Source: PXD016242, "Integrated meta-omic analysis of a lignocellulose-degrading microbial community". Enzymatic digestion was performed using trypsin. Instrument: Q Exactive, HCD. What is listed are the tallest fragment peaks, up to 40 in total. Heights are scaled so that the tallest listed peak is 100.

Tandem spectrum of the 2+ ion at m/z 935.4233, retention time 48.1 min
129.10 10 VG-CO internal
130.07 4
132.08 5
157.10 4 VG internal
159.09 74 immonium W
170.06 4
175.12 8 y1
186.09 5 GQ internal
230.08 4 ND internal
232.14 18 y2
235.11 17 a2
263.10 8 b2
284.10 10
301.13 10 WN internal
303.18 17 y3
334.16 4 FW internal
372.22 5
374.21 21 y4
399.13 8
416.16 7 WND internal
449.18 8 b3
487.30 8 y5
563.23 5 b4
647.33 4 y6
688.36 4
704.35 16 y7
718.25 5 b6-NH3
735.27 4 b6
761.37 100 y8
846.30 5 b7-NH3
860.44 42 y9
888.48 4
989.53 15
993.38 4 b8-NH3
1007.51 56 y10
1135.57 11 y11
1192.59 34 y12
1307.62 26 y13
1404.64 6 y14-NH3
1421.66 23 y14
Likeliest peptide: DFWNDGQFVGGC[Carbamidomethyl]IAAGR, 0.99
Calculated mass: 1868.8264 Da
Precursor error: +3.0 ppm
Bonds covered: 15 of 16
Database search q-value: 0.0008
Protein: Radical SAM domain protein (Cst_c23380, L7VUN2)
Residues: 319-335
Species: Thermoclostridium stercorarium
Specificity: one end was not made by the enzyme
Stretches of unproven order: D1-F2